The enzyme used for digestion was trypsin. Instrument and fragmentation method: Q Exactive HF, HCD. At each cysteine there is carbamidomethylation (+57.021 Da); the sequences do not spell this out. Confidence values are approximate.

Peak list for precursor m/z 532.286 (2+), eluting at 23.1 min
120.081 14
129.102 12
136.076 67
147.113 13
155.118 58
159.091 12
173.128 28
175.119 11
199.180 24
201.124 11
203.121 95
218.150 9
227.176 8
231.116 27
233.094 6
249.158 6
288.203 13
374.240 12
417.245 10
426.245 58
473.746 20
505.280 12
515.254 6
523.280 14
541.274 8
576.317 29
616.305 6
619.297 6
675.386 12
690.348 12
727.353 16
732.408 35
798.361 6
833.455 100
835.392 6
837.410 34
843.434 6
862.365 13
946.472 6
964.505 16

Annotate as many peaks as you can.
147.11 [y1] | 218.15 [y2] | 374.24 [y4] | 505.28 [y5] | 576.32 [y6] | 675.39 [y7] | 732.41 [y8] | 833.46 [y9] | 231.12 [b2] | 129.10 [y1-H2O] | 201.12 [y2-NH3] | 473.75 [y10-H2O++] | 203.12 [a2] | 523.28 [p-H2O++] | 233.09 [int(MT)]

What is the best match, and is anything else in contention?
* VMTGVAMGVAK	very strong